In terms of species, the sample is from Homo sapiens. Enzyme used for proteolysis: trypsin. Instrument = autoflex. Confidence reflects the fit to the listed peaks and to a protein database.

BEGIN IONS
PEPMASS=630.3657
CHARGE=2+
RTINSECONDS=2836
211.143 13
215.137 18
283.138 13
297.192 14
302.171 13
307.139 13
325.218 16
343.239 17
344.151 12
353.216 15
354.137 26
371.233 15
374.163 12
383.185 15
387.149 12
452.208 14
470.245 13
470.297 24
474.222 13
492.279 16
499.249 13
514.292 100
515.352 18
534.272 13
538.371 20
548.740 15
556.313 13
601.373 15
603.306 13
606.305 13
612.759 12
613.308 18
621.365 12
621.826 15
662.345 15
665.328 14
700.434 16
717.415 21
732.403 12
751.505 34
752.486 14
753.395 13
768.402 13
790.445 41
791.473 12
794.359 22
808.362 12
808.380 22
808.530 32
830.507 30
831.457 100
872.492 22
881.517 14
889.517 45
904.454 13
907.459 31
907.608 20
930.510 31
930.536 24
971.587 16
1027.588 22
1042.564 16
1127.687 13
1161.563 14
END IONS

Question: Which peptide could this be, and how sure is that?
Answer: GVTIVKPIVYGN
Chance of being right: 99%

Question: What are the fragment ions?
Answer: 889.52 = y8, 790.45 = y7, 808.53 = b8, 470.30 = b5, 872.49 = y8-NH3, 907.61 = b9, 371.23 = b4, 353.22 = b4-H2O, 662.35 = y6, 452.21 = y4, 1127.69 = b11, 621.37 = parent-H2O(2+)

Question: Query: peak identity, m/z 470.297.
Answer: You are looking at b5 at m/z 470.297, which corresponds to the first 5 residues (GVTIV), charge 1+.

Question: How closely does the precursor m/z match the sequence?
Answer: The calculated value is m/z 630.3715, and the resulting error is -9.3 ppm.

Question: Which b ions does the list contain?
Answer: b4, b5, b8, b9 and b11.

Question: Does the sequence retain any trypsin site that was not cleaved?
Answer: No missed cleavages.